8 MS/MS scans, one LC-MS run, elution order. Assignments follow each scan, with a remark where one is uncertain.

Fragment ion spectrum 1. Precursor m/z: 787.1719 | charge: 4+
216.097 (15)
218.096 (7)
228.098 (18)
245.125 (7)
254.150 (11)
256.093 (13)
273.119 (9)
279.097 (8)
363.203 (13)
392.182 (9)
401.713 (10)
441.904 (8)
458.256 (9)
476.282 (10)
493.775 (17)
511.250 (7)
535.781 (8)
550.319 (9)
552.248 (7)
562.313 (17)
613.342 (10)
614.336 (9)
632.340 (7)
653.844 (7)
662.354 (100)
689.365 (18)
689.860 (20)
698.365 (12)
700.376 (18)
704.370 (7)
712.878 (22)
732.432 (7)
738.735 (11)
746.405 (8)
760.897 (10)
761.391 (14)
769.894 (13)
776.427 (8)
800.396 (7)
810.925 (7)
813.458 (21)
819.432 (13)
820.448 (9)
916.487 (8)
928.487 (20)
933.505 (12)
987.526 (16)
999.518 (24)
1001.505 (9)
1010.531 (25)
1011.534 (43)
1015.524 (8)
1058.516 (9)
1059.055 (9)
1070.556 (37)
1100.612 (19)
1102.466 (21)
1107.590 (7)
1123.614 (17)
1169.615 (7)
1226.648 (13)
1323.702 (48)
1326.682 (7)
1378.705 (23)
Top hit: (cam)-QSPLISHLALYDIVNTPGVAADLSHISTR (40%) or QSPLISH(cam)LALYDIVNTPGVAADLSHISTR (20%)
The fragments leave the site open.
Fragment annotation, taking the likeliest candidate: {"y(3) +STR": 363.203, "y(4) +I": 476.282, "y(5) +H": 613.342, "y(6) +S": 700.376, "y(7) +L": 813.458, "y(8) +D": 928.487, "y(9) +A": 999.518, "y(10) +A": 1070.556, "y(10)++": 535.781, "y(11) +V": 1169.615, "y(12) +G": 1226.648, "y(13) +P": 1323.702, "y(13)++": 662.354, "y(13)+++": 441.904, "y(14)++ +T": 712.878, "y(15)++ +N": 769.894, "y(16)++ +V": 819.432, "y(28)+++": 987.526, "b(2) +(cam)-QS": 273.119, "b(8)": 933.505, "b(12)++": 698.365, "y(13)-NH3++": 653.844, "y(14)-NH3++": 704.370, "y(15)-H2O++": 760.897, "y(15)-NH3++": 761.391, "y(16)-NH3++": 810.925, "b(2)-NH3": 256.093, "b(7)-H2O++": 401.713, "b(8)-NH3": 916.487, "b(8)-H2O++": 458.256, "b(9)-H2O++": 493.775, "b(10)-NH3": 1100.612, "b(10)-H2O++": 550.319, "b(11)-NH3++": 632.340, "b(12)-NH3": 1378.705, "b(12)-H2O++": 689.365, "b(12)-NH3++": 689.860, "b(25)-H2O++": 1326.682, "a(2)": 245.125, "internal NT": 216.097, "internal PGV": 254.150, "internal YD": 279.097, "internal LYD": 392.182, "internal PGVAAD": 511.250}

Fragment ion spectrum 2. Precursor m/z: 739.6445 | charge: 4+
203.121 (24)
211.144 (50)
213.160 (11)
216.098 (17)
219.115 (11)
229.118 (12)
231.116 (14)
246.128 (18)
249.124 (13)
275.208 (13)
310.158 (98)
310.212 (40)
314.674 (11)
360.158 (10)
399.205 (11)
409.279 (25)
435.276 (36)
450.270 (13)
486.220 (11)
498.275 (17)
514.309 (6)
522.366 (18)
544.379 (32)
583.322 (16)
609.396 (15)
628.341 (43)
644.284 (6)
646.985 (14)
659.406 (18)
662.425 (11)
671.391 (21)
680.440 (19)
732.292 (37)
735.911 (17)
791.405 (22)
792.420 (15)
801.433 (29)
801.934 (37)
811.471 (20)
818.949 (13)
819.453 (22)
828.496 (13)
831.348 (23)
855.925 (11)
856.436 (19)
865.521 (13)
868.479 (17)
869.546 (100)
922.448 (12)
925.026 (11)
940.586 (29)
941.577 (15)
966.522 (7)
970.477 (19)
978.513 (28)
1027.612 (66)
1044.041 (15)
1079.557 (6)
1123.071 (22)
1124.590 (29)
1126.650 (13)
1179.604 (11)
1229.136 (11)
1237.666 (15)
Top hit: RDGSSGDGVTTALVSQALLSAESIAGSFKK as its M+3 isotope (90%)
PTMs: none
Explained intensity: 13%
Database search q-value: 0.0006
Protein's organism: Nematostella vectensis
Fragment annotation: {"y(2) +KK": 275.208, "y(9)": 966.522, "y(11) +SA": 1124.590, "y(12) +L": 1237.666, "y(16)++": 818.949, "y(17)++ +V": 868.479, "y(18)++ +L": 925.026, "b(8)": 732.292, "b(9) +V": 831.348, "y(16)++ M+1": 819.453}

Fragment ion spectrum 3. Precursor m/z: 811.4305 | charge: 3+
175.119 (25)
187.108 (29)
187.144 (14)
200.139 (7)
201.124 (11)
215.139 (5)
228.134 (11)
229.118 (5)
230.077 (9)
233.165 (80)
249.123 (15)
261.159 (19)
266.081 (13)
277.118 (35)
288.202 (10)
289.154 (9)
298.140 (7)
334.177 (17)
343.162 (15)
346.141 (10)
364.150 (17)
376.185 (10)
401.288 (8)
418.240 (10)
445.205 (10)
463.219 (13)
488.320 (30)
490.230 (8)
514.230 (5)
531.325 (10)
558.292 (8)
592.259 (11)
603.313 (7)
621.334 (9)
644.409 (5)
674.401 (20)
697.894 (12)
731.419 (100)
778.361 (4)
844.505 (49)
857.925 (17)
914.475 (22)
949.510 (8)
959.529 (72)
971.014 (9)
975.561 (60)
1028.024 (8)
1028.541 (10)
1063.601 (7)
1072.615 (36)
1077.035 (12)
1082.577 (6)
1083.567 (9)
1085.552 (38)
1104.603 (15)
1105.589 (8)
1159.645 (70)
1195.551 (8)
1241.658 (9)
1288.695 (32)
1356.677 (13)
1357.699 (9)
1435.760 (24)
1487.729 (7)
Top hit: FIDNLLNLMDHEPSFLLGSVR as its M+2 isotope (90%)
PTMs: none
Explained intensity: 34%
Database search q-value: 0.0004
Protein's organism: Nematostella vectensis
Fragment annotation: {"y(1) +R": 175.119, "y(4) +GSV": 418.240, "y(5) +L": 531.325, "y(6) +L": 644.409, "y(9) +PSF": 975.561, "y(10) +E": 1104.603, "y(11) +H": 1241.658, "y(11)++": 621.334, "y(12) +D": 1356.677, "y(13) +M": 1487.729, "y(15)++ +NL": 857.925, "y(16)++ +L": 914.475, "y(17)++ +L": 971.014, "y(18)++ +N": 1028.024, "y(19)++ +D": 1085.552, "b(2) +FI": 261.159, "b(3) +D": 376.185, "b(4) +N": 490.230, "b(5) +L": 603.313, "y(19)-NH3++": 1077.035, "a(2)": 233.165, "internal IDN": 343.162}

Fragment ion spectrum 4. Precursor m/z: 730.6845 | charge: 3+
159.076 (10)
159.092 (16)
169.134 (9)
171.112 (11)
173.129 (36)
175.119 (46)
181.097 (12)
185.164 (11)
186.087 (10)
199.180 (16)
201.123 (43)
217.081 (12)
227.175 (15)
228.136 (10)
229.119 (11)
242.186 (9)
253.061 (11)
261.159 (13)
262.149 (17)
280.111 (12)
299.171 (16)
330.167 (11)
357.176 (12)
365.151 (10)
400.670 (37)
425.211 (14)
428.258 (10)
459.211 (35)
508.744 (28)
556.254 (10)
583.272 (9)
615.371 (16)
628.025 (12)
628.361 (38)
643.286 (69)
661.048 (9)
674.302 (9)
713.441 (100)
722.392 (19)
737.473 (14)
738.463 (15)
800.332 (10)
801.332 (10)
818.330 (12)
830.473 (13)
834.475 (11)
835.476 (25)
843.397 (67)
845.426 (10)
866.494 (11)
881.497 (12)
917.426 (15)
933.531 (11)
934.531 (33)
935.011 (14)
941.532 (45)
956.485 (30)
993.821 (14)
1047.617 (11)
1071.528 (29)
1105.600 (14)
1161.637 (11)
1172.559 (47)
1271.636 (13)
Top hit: QNGC(cam)TVSAVVTDLLSSMYSR as its M+2 isotope (99%)
PTMs: carbamidomethylation on C4
Explained intensity: 31%
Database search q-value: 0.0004
Protein's organism: Nematostella vectensis
Fragment annotation: {"y(1) +R": 175.119, "y(2) +S": 262.149, "y(3) +Y": 425.211, "y(4) +M": 556.254, "y(5) +S": 643.286, "y(7) +LS": 843.397, "y(8) +L": 956.485, "y(9) +D": 1071.528, "y(10) +T": 1172.559, "y(11) +V": 1271.636, "b(8)": 818.330, "b(9) +V": 917.426, "b(8)-H2O": 800.332, "b(8)-NH3": 801.332, "internal TDL": 330.167}

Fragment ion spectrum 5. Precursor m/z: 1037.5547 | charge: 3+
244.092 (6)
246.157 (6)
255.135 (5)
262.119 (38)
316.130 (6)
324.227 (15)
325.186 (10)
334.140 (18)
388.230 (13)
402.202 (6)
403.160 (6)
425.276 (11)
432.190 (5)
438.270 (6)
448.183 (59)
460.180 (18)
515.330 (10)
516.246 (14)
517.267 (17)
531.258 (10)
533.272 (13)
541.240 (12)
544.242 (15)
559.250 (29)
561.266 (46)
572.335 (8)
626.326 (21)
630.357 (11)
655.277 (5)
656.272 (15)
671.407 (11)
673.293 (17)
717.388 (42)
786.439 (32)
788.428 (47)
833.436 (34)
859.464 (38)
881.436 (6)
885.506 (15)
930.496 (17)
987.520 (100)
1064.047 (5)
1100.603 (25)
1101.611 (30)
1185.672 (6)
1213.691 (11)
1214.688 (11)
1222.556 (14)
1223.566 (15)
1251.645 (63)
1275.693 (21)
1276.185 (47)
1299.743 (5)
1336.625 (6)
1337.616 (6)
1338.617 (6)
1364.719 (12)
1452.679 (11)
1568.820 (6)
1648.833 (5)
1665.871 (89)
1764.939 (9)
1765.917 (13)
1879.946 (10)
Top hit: DAFNIPIITFVDVPGFLPGTSQEHGGIIR (90%)
PTMs: none
Explained intensity: 42%
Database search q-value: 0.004
Protein's organism: Nematostella vectensis
Specificity: one end was not made by the enzyme
Fragment annotation: {"y(5)": 515.330, "y(12)": 1251.645, "y(12)++": 626.326, "y(13) +L": 1364.719, "y(15) +GF": 1568.820, "y(16) +P": 1665.871, "y(16)++": 833.436, "y(17) +V": 1764.939, "y(24)++": 1275.693, "b(3) +DAF": 334.140, "b(4) +N": 448.183, "b(5) +I": 561.266, "y(16)-NH3": 1648.833, "b(3)-H2O": 316.130, "b(5)-NH3": 544.242, "a(5)": 533.272, "internal IPI": 324.227, "internal NIP": 325.186, "internal PIIT": 425.276, "internal NIPI": 438.270, "y(24)++ M+1": 1276.185}

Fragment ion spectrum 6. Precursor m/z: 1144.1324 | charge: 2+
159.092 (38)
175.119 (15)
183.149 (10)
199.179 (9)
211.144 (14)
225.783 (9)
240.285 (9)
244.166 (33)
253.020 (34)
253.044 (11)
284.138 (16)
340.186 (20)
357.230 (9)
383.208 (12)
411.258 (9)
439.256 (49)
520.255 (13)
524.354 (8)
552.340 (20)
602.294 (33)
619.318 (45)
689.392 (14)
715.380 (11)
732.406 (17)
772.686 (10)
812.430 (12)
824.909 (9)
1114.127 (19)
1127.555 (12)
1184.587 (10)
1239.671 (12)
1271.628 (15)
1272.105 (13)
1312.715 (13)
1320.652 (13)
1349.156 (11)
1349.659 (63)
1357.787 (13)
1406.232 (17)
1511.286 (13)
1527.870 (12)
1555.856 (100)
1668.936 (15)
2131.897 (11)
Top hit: (carb)-HPLEVIPTPFQVFPWVIPK (40%)
Fragment annotation: {"y(2) +PK": 244.166, "y(11)": 1357.787, "y(13) +PT": 1555.856, "y(14) +I": 1668.936, "b(4)": 520.255, "b(5) +V": 619.318, "b(6) +I": 732.406, "internal PLE": 340.186, "internal PWV": 383.208, "internal VIPT": 411.258, "internal PLEV": 439.256, "internal PLEVI": 552.340, "W immonium": 159.092}

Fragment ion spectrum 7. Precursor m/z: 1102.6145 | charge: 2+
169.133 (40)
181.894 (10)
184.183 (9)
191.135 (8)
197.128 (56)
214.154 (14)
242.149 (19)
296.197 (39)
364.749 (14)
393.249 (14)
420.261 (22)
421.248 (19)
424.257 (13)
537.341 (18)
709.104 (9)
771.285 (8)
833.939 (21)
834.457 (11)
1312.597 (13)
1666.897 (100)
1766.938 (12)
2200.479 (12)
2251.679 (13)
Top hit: QLPVVPLFGDMQIALASYLK as its M+1 isotope (60%)
Fragment annotation: {"y(15)": 1666.897, "y(15)++": 833.939, "b(2) +QL": 242.149, "b(5) +PVV": 537.341, "b(4)-H2O": 420.261, "b(4)-NH3": 421.248, "a(2)": 214.154, "internal PV-CO": 169.133, "internal PV": 197.128, "internal PVV": 296.197, "internal PVVP": 393.249}

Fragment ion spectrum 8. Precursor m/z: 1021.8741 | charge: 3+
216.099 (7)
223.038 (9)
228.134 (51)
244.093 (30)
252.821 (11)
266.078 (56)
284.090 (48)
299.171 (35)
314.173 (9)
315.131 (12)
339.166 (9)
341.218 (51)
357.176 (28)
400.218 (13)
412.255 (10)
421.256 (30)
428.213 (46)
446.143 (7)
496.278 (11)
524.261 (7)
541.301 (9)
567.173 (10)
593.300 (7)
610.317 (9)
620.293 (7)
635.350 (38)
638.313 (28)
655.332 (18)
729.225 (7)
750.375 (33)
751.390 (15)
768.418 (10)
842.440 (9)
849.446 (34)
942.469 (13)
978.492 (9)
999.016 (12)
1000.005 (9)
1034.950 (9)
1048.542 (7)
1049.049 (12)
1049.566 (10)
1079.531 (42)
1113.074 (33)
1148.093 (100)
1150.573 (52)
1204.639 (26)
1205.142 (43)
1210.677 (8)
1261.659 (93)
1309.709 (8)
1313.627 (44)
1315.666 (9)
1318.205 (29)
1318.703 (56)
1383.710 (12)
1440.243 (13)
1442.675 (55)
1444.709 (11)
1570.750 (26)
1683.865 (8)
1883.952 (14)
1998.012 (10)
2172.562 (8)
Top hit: LANELNIAQVLAELKEYATEVDVDFVR as its M+1 isotope (98%)
PTMs: none
Explained intensity: 80%
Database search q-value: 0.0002
Protein's organism: Nematostella vectensis
Fragment annotation: {"y(3) +FVR": 421.256, "y(5) +VD": 635.350, "y(6) +D": 750.375, "y(7) +V": 849.446, "y(8) +E": 978.492, "y(9) +T": 1079.531, "y(10) +A": 1150.573, "y(11) +Y": 1313.627, "y(12) +E": 1442.675, "y(13) +K": 1570.750, "y(14) +L": 1683.865, "y(14)++": 842.440, "y(16) +AE": 1883.952, "y(16)++": 942.469, "y(17)++ +L": 999.016, "y(18)++ +V": 1048.542, "y(20)++ +AQ": 1148.093, "y(21)++ +I": 1204.639, "y(22)++ +N": 1261.659, "y(23)++ +L": 1318.205, "b(3) +LAN": 299.171, "b(4) +E": 428.213, "b(5) +L": 541.301, "b(6) +N": 655.332, "b(7) +I": 768.418, "y(23)-NH3++": 1309.709, "b(5)-NH3": 524.261, "b(6)-NH3": 638.313, "b(7)-NH3": 751.390, "b(10)-NH3": 1049.566, "a(4)": 400.218, "internal NE-CO": 216.099, "internal LN": 228.134, "internal NE": 244.093, "internal LAE": 314.173, "internal ANE": 315.131, "internal NEL-H2O": 339.166, "internal LNI": 341.218, "internal NEL": 357.176, "internal LNIA": 412.255, "y(18)++ M+1": 1049.049, "y(21)++ M+1": 1205.142, "y(23)++ M+1": 1318.703}

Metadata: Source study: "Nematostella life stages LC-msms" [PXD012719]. Organism(s): Nematostella vectensis. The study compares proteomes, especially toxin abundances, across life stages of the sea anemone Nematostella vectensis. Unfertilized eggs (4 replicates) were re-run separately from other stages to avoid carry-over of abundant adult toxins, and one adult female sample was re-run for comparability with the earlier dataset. Digest: trypsin. The instrument was Q Exactive, and the fragmentation method was HCD.